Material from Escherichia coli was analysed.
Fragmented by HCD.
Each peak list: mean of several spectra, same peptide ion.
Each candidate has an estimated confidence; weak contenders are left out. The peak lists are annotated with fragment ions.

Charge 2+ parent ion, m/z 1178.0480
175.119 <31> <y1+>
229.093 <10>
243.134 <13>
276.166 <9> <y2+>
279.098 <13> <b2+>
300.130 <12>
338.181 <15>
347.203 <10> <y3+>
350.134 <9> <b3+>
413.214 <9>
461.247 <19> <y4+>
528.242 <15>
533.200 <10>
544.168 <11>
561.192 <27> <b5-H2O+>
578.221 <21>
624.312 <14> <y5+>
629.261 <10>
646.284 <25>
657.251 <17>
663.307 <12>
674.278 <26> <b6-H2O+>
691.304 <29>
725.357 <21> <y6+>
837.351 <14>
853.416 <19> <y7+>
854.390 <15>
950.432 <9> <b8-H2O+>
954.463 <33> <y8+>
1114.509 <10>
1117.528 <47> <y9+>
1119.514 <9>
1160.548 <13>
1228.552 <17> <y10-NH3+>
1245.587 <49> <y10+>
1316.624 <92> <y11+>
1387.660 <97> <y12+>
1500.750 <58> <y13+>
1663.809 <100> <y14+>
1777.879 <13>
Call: YDANN[+0.9840]IYLAAQYTQTYNATR, probability 55%; YDAN[+0.9840]NIYLAAQYTQTYNATR, probability 45%
Source protein: Outer membrane porin C (ompC, P06996)
Location: 248-267
Protein's organism: Escherichia coli